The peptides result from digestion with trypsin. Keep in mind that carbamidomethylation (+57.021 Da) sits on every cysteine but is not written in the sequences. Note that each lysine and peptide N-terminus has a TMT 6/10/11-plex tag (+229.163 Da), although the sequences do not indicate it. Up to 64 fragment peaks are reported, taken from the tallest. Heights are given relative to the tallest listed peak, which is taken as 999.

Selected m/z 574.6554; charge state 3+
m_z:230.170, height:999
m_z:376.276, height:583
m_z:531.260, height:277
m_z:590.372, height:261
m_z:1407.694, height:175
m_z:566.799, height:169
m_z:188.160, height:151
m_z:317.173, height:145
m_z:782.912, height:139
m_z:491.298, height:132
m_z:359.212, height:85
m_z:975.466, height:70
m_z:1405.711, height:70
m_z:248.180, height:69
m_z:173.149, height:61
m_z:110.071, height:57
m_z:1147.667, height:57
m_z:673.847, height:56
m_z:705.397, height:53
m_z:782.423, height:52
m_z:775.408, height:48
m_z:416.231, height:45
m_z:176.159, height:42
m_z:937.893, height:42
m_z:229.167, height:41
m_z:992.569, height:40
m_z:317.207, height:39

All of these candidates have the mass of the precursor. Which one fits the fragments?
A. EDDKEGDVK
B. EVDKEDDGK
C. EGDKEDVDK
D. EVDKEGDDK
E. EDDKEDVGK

C; EGDKEDVDK. The number of matched b and y ions is 5 for A, 3 for B, 9 for C, 4 for D and 3 for E.

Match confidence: very high, 99%
Peak annotations: 230.17 -> tag ion, 376.28 -> y1, 531.26 -> b3, 590.37 -> y3, 566.80 -> b6^2+, 491.30 -> y2, 359.21 -> b1, 673.85 -> b8^2+, 705.40 -> y4, 416.23 -> b2